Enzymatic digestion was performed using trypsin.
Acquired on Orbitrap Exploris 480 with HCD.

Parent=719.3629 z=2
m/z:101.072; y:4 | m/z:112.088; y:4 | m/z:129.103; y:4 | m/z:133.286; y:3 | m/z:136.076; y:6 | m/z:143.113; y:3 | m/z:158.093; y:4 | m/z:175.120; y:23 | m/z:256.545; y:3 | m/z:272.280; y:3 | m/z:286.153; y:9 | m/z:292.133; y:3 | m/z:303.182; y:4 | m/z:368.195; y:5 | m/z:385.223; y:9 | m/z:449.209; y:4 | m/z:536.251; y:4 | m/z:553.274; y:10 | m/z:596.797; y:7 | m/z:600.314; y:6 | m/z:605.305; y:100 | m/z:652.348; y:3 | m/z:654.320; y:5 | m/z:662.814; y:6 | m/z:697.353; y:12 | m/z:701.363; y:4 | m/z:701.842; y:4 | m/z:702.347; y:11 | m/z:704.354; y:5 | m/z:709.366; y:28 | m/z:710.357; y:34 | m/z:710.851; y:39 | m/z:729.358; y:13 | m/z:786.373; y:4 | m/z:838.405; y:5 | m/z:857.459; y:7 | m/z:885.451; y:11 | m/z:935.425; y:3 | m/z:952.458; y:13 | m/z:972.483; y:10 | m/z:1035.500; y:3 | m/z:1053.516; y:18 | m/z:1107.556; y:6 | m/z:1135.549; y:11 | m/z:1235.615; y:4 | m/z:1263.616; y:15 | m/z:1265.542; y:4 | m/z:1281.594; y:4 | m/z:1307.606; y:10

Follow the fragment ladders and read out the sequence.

A precursor at m/z 719.3629 with charge 2+ means a neutral mass of 1436.711 Da.

From a start of water plus a proton (19.018), the y ions read from the C-terminal end:
y1 175.120: +156.102 = R
y2 303.182: +128.062 = Q
y4 553.274: +250.092 = a gap that fits C + F, or S + Y (order open)
y5 652.348: +99.074 = V
y6 709.366: +57.018 = G
y7 838.405: +129.039 = E
y8 952.458: +114.053 = N
y9 1053.516: +101.058 = T
Subtracting the last y ion from MH+: 384.20 = an unread stretch

The b-ion series, read from the N-terminus, with a start of 1.007 (one proton):
b 385.223: +384.216 = an unread stretch
b 600.314: +215.091 = a gap that fits N + T, or Q + S (order open)
b 729.358: +129.044 = E
b 786.373: +57.015 = G
b 885.451: +99.078 = V
b 972.483: +87.032 = S
b 1135.549: +163.066 = Y
b 1263.616: +128.067 = Q
Remaining mass between the last b ion and MH+ - H2O: 156.09 = R

From these steps alone: (384.216 Da)TNEGVSYQR.

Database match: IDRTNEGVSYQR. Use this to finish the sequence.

384.216: IDR, 384.212 by calculation
Calculated mass 1436.701 Da; observed 1436.711 Da.

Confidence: 0.99
Matched peaks:
605.305  y(10)(2+)
710.851  prec-NH3(2+)
710.357  prec-H2O(2+)
709.366  y(6)
175.120  y(1)
1053.516  y(9)
1263.616  b(11)
729.358  b(6)
952.458  y(8)
885.451  b(8)
1135.549  b(10)
553.274  y(4)
972.483  b(9)
1307.606  y(11)-NH3
385.223  b(3)
286.153  y(2)-NH3
596.797  y(10)-NH3(2+)
857.459  a(8)
600.314  b(5)
136.076  imm(Y)
662.814  y(11)(2+)
1107.556  a(10)
838.405  y(7)
654.320  y(11)-NH3(2+)
368.195  b(3)-NH3
112.088  imm(R-NH3)
701.363  a(6)
536.251  y(4)-NH3
101.072  imm(Q)
449.209  y(3)-NH3
303.182  y(2)
786.373  b(7)
158.093  y(1)-NH3
1235.615  a(11)
1035.500  y(9)-H2O
935.425  y(8)-NH3
652.348  y(5)
292.133  int. YQ